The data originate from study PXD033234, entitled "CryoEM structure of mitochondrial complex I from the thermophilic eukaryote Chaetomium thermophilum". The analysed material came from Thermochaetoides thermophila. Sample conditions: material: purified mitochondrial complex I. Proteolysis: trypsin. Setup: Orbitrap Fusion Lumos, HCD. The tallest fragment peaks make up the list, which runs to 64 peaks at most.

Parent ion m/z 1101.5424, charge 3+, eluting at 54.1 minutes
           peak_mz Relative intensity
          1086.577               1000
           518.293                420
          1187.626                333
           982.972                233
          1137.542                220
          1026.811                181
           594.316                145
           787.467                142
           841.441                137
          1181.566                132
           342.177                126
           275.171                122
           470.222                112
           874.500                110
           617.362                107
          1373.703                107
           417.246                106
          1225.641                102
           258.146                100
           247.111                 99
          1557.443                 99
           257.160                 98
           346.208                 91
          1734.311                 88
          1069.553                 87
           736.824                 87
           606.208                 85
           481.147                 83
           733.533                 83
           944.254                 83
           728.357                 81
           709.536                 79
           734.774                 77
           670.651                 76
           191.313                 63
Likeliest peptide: NGGLSGIEIIDGVVM[Oxidation]VDDEWTPDSGLVTAAQK
Confidence: highly likely
Modified residues: oxidation on M15
Precursor error: +0.9 ppm
Share of listed intensity explained: 68%
Cleavages seen: 15 of 31
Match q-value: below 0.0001
Source protein: AMP-dependent synthetase/ligase domain-containing protein (CTHT_0030170, G0S3P9)
Location: 642-673
Species: Chaetomium thermophilum
Stretches of unproven order: N1-L4, S5-E8, I10-D11, G12-V13, V14-E19, P22-D23, G25-L26, Q31-K32
Annotation: 275.171 [y2+], 346.208 [y3+], 417.246 [y4+], 518.293 [y5+], 617.362 [y6+], 787.467 [y8+], 874.500 [y9+], 1086.577 [y11+], 1187.626 [y12+], 594.316 [y12++], 1373.703 [y13+], 342.177 [b4+], 728.357 [b8+], 841.441 [b9+], 1069.553 [b11+], 1225.641 [b13+], 257.160 [y2-H2O+], 258.146 [y2-NH3+], 247.111 [int. VM[Oxidation]], 470.222 [int. PDSGL]